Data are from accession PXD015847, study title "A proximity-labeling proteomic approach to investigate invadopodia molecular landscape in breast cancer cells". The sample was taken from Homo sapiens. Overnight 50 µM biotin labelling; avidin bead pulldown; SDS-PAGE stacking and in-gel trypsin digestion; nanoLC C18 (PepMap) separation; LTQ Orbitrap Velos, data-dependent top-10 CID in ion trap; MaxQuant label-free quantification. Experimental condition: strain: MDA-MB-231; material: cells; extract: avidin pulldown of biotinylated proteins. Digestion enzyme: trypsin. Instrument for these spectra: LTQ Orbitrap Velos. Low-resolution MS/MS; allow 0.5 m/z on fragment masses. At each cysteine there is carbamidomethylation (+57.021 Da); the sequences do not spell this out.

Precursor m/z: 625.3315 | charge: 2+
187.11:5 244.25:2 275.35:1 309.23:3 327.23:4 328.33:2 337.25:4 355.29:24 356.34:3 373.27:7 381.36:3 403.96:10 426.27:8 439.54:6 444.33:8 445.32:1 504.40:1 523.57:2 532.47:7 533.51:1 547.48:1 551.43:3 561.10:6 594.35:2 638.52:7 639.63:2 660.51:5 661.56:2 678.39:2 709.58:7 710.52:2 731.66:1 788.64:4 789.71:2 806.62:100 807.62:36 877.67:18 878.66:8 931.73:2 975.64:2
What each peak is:
y2	275.35
y4	551.43
y5	638.52
y6	709.58
y7	806.62
y7++	403.96
y8	877.67
y8++	439.54
y9++	532.47
y10++	561.10
b2	187.11
b3	373.27
b4	444.33
b9	975.64
y7-H2O	788.64
b3-H2O	355.29
b4-H2O	426.27
b6-H2O	594.35
b3-H2O 13C	356.34
b4 13C	445.32
y5 13C	639.63
y6 13C	710.52
y7-H2O 13C	789.71
y7 13C	807.62
y8 13C	878.66
Sequence: EGWAPASYLKK
ID confidence: 99%
Other candidates: -
Calculated monoisotopic mass: 1248.6503 Da
Mass error: -1.5 ppm
Intensity explained: 89%
Bonds covered: 8 of 10
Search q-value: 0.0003
Stretches of unproven order: Y8-L9